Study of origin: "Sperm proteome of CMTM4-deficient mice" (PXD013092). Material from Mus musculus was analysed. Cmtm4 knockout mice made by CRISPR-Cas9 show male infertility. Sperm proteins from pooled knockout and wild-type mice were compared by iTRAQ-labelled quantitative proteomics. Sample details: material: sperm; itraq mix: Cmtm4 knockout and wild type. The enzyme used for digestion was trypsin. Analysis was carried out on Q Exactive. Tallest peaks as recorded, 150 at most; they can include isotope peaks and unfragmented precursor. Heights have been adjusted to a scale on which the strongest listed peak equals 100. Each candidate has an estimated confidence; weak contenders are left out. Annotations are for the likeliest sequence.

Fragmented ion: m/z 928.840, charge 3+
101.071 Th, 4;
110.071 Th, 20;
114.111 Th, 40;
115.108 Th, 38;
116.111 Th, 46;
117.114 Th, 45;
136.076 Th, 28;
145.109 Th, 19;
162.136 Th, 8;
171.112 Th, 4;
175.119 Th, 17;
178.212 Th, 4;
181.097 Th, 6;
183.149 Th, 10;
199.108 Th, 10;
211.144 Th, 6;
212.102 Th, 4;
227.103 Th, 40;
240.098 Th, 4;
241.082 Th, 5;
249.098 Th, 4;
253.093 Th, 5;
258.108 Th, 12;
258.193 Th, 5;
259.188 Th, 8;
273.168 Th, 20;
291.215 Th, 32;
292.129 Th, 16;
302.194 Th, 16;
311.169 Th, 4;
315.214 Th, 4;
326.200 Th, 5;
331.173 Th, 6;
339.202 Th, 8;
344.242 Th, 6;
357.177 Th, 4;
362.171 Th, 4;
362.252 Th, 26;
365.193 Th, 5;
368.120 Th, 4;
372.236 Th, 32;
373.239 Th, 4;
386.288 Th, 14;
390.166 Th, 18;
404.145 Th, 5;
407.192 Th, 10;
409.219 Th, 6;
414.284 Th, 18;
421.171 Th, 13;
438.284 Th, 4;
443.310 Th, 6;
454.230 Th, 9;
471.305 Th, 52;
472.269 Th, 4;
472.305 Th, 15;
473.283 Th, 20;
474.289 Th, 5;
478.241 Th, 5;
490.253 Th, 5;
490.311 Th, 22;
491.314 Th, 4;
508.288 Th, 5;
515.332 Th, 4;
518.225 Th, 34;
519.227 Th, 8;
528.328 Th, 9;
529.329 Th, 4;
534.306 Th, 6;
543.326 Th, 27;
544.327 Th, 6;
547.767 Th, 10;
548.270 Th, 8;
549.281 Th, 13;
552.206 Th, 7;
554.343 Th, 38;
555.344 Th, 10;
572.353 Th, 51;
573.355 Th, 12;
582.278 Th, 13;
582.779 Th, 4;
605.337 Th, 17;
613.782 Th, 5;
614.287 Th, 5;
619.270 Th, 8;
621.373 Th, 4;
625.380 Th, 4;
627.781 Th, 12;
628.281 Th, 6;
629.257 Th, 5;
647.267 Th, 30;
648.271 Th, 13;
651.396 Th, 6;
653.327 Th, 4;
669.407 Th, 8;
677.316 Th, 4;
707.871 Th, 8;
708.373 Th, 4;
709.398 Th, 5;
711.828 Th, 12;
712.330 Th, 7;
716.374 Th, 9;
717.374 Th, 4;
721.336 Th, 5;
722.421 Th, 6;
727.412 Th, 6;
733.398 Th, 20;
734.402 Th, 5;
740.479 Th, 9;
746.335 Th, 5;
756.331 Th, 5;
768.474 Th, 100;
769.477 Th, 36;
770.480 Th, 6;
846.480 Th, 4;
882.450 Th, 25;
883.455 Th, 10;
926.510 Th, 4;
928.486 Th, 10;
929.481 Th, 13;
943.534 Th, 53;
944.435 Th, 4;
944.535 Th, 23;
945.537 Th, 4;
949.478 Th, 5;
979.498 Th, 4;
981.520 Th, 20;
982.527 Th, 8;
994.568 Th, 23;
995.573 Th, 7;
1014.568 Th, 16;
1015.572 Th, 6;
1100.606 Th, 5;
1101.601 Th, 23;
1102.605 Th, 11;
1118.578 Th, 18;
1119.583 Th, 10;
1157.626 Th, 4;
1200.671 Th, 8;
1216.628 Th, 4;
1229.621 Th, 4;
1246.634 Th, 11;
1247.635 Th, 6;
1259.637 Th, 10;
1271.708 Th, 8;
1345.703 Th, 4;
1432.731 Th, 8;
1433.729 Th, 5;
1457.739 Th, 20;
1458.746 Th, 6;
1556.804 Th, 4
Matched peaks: 291.215 is y1, 362.252 is y2, 490.311 is y3, 605.337 is y4, 733.398 is y5, 846.480 is y6, 943.534 is y7, 472.269 is y7++, 1014.568 is y8, 1101.601 is y9, 1200.671 is y10, 1271.708 is y11, 273.168 is b1, 372.236 is b2, 471.305 is b3, 572.353 is b4, 669.407 is b5, 768.474 is b6, 994.568 is b8, 1157.626 is b9, 473.283 is y3-NH3, 716.374 is y5-NH3, 926.510 is y7-NH3, 554.343 is b4-H2O, 651.396 is b5-H2O, 344.242 is a2, 443.310 is a3, 740.479 is a6, 171.112 is int VA, 181.097 is int TP-H2O, 183.149 is int PI-CO, 199.108 is int TP, 211.144 is int PI, 227.103 is int PE, 240.098 is int QE-H2O, 258.108 is int QE, 292.129 is int YQ, 339.202 is int PIQ, 357.177 is int QEV, 390.166 is int PEY, 421.171 is int EYQ, 454.230 is int PIQD, 518.225 is int PEYQ, 647.267 is int PEYQE, 653.327 is int PIQDQA, 746.335 is int PEYQEV, 101.071 is imm Q, 136.076 is imm Y, 145.109 is cleaved tag, 114.111 is tag reporter, 115.108 is tag reporter, 116.111 is tag reporter, 117.114 is tag reporter, 373.239 is b2 isotope, 472.305 is b3 isotope, 474.289 is y3-NH3 isotope, 491.314 is y3 isotope, 519.227 is int PEYQ isotope, 555.344 is b4-H2O isotope, 573.355 is b4 isotope, 648.271 is int PEYQE isotope, 717.374 is y5-NH3 isotope, 734.402 is y5 isotope, 769.477 is b6 isotope, 770.480 is b6 2nd isotope, 944.535 is y7 isotope, 945.537 is y7 2nd isotope, 995.573 is b8 isotope, 1015.572 is y8 isotope, 1102.605 is y9 isotope
Rank 1: [iTRAQ4plex]-QVVTPVPEYQEVAVSAPIQDQAK[iTRAQ4plex]
Match probability: 0.99
Bonds covered: 19 of 22 | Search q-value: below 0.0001 | Taxon: Mus musculus | Precursor neutral mass: 2783.498 Da | Order not fixed by the main ion series: P7-E8, Q10-V12